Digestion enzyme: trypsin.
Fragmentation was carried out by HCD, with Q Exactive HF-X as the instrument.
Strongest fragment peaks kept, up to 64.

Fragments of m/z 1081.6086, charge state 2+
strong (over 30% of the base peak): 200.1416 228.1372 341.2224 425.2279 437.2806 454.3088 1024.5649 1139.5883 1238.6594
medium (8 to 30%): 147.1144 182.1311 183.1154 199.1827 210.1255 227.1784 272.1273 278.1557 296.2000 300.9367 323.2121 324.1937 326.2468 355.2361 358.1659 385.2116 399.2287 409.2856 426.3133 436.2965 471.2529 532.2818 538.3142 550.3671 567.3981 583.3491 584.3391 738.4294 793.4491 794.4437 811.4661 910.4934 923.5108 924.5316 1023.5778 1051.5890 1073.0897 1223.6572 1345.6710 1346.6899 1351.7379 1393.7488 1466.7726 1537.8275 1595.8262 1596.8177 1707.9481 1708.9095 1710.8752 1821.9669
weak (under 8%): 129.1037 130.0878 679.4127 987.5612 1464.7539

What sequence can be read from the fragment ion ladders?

Precursor (2+) at m/z 1081.6086: neutral mass 2161.203 Da.

y fragments, read from the C-terminus, starting with one water and one proton (19.018):
y1 147.1144: +128.0966 = K
y2 278.1557: +131.0413 = M
y3 425.2279: +147.0722 = F
y4 538.3142: +113.0863 = L/I
y6 738.4294: +200.1152 = maybe L/I + S, or T + V; order not shown
y8 923.5108: +185.0814 = maybe A + N, or G + Q; order not shown
y9 1024.5649: +101.0541 = T
y10 1139.5883: +115.0234 = D
y11 1238.6594: +99.0711 = V
y12 1351.7379: +113.0785 = L/I
y13 1466.7726: +115.0347 = D
y14 1595.8262: +129.0536 = E
y15 1708.9095: +113.0833 = L/I
What remains between the final y ion and the whole peptide (MH+)? 453.30 = an unread stretch

Stepping through the b ions from the N-terminus, beginning from a proton (1.007):
b2 228.1372: +227.1299 = maybe A + R, or L/I + N, or Q + V; order not shown
b3 341.2224: +113.0852 = L/I
b4 454.3088: +113.0864 = L/I
b5 567.3981: +113.0893 = L/I
b7 811.4661: +244.0680 = maybe D + E; order not shown

Result: (227.1299 Da)LLLEDLVDT(185.0814 Da)(200.1152 Da)LFMK, incomplete where a mass is shown. Mass does not tell L from I, so L stands for either.

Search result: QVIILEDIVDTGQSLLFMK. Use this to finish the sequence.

- QV: calculated 227.127, observed 227.1299
- GQ: calculated 185.080, observed 185.0814
- SL: calculated 200.116, observed 200.1152
The peptide's calculated mass is 2161.170 Da.

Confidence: very strong
Peak identities:
129.1037: y1-H2O
130.0878: y1-NH3
147.1144: y1
199.1827: int II-CO
200.1416: a2
210.1255: b2-H2O
227.1784: int II
228.1372: b2
278.1557: y2
323.2121: b3-H2O
324.1937: b3-NH3
326.2468: int VII
341.2224: b3
358.1659: int LED
425.2279: y3
426.3133: a4
436.2965: b4-H2O
437.2806: b4-NH3
454.3088: b4
471.2529: int ILED
538.3142: y4
550.3671: b5-NH3
567.3981: b5
679.4127: b6-NH3
738.4294: y6
793.4491: b7-H2O
794.4437: b7-NH3
811.4661: b7
923.5108: y8
1024.5649: y9
1073.0897: precursor-NH3++
1139.5883: y10
1238.6594: y11
1351.7379: y12
1466.7726: y13
1595.8262: y14
1596.8177: y14 isotope
1708.9095: y15
1821.9669: y16